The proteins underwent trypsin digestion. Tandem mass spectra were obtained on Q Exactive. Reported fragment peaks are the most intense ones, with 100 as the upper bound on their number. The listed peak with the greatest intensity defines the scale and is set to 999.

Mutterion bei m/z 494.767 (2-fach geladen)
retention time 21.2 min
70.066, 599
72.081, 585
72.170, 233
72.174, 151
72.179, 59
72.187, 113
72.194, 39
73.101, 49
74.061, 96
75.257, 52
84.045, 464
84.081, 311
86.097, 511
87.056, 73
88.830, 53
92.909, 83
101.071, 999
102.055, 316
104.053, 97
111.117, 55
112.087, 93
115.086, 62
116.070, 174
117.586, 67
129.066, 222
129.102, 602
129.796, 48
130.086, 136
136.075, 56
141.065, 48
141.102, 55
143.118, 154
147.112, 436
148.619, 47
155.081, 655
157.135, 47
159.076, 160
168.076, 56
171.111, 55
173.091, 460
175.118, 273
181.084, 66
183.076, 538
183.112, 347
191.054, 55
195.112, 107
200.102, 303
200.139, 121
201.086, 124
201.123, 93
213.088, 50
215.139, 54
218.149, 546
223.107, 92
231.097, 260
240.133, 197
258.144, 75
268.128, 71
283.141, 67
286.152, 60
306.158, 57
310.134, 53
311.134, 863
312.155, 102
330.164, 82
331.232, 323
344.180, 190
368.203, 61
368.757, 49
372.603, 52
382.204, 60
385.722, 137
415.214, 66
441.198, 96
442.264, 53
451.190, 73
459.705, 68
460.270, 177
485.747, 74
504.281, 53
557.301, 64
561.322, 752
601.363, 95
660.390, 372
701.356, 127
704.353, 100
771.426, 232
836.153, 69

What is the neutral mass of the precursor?
987.519 Da, i.e. (m/z − 1.00728) × 2.

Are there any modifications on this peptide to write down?
The answer is no.

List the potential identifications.
EAQVTELAK, secure, 99%

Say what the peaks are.
72.081 (immonium V); 74.061 (immonium T); 84.045 (immonium E-H2O); 84.081 (immonium K-NH3); 86.097 (immonium L/I); 101.071 (immonium Q); 102.055 (a1); 129.102 (y1-H2O); 130.086 (y1-NH3); 147.112 (y1); 173.091 (a2); 183.076 (b2-H2O); 200.102 (int AQ); 200.139 (y2-H2O); 201.086 (b2); 201.123 (y2-NH3); 213.088 (int TE-H2O); 218.149 (y2); 231.097 (int TE); 311.134 (b3-H2O); 312.155 (int VTE-H2O); 330.164 (int VTE); 331.232 (y3); 344.180 (int TEL); 385.722 (y7-H2O++); 415.214 (int TELA); 442.264 (y4-H2O); 460.270 (y4); 561.322 (y5); 660.390 (y6); 771.426 (y7-NH3)

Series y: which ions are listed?
y1, y2, y3, y4, y5 and y6.